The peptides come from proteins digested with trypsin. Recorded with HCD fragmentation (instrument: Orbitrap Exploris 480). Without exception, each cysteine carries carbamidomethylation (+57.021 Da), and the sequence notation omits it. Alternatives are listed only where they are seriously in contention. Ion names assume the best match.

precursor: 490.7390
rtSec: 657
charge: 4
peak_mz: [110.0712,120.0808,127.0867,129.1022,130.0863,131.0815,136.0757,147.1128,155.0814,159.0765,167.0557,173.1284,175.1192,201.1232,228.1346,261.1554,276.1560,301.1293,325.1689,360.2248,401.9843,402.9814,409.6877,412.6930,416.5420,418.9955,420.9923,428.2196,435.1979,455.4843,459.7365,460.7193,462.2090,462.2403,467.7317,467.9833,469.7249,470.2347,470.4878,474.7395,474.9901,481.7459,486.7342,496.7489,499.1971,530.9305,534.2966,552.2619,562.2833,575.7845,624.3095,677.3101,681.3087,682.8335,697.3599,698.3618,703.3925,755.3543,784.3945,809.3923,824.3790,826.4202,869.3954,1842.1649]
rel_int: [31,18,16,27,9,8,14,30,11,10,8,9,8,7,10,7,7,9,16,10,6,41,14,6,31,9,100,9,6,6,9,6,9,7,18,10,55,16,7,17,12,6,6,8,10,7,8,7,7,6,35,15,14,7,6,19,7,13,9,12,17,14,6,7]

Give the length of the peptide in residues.
It contains 18 residues.

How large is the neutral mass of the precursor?
1958.927 Da; that is (m/z − 1.00728) times 4.

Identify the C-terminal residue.
Lysine (K)

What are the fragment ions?
147.1128 y1, 261.1554 y2, 131.0815 y2++, 360.2248 y3, 697.3599 y6, 784.3945 y7, 428.2196 y8++, 496.7489 y9++, 575.7845 y11++, 624.3095 y12++, 416.5420 y12+++, 499.1971 b4, 129.1022 y1-H2O, 130.0863 y1-NH3, 435.1979 b4-CH4SO, 474.7395 precursor-CH4SO++++, 110.0712 imm H, 474.9901 precursor-CH4SO++++ isotope

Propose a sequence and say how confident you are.
M(ox)DVHITPGTHASEHAVNK
Reliability: very strong, 99%
Other contenders: none found

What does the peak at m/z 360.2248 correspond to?
m/z 360.2248, ion y3, the last 3 residues (VNK), charge 1+.

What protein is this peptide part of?
Cytosolic iron-sulfur assembly component 2B (CIAO2B, Q9Y3D0), residues 117 to 134.

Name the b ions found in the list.
b4.